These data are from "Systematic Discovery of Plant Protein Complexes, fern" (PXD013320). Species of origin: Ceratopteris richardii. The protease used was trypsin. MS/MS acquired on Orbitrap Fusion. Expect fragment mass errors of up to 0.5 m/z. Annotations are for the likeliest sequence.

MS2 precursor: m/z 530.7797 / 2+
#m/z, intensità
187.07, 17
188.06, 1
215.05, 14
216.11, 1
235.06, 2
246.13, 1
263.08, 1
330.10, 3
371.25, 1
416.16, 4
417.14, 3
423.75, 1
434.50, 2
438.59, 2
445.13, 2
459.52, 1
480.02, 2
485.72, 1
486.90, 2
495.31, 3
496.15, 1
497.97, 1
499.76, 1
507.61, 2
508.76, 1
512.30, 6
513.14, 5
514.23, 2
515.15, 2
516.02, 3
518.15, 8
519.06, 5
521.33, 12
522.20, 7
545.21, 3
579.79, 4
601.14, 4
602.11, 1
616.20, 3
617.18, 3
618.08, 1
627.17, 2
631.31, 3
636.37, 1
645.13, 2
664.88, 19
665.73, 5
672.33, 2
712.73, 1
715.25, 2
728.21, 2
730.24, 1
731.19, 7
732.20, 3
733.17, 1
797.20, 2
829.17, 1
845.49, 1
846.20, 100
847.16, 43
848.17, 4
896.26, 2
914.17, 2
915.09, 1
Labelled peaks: 187.07 [a2] | 215.05 [b2] | 330.10 [b3] | 416.16 [y4] | 445.13 [b4] | 516.02 [b5] | 521.33 [p-H2O²⁺] | 545.21 [y5] | 616.20 [y6] | 617.18 [a6] | 731.19 [y7] | 732.20 [y7 M+1] | 846.20 [y8] | 847.16 [y8 M+1]
Assignment: TIDDAEGLVK [confident]
Formula: C45H77N11O18; Error: +0.0 ppm; Share of listed intensity explained: 62%; Cleavages seen: 5 of 9; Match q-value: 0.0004; Organism: Ceratopteris richardii; Observed mass: 1059.545 Da; Order taken from the database: T1-I2, G7-K10